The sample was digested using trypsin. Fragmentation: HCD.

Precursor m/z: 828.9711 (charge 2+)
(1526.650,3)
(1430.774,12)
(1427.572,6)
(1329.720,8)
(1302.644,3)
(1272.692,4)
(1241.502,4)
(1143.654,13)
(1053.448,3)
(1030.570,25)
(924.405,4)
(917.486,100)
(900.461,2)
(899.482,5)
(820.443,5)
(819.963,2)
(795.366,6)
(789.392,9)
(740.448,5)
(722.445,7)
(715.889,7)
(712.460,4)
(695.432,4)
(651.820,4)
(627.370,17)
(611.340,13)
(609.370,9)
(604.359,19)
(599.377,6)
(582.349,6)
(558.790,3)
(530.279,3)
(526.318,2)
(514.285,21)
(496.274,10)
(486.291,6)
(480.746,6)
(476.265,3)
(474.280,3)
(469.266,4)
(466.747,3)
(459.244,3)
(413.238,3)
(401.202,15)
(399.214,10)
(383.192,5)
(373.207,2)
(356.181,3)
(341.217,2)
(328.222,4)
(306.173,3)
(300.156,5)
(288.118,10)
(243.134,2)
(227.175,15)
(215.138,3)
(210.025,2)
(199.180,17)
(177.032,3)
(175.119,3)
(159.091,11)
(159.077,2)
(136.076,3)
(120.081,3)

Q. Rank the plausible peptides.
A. LLTGELLPTDGMIRK (very strong)

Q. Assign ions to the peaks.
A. 604.359 (y5); 917.486 (y8); 459.244 (y8++); 1030.570 (y9); 1143.654 (y10); 1272.692 (y11); 1329.720 (y12); 1430.774 (y13); 715.889 (y13++); 227.175 (b2); 328.222 (b3); 514.285 (b5); 627.370 (b6); 740.448 (b7); 899.482 (y8-H2O); 900.461 (y8-NH3); 496.274 (b5-H2O); 722.445 (b7-H2O); 199.180 (a2); 486.291 (a5); 599.377 (a6); 712.460 (a7); 819.963 (precursor-H2O++); 159.077 (int(TG)); 215.138 (int(LT)); 243.134 (int(EL)); 288.118 (int(TGE)); 300.156 (int(GEL)); 401.202 (int(LTGE)); 413.238 (int(GELL))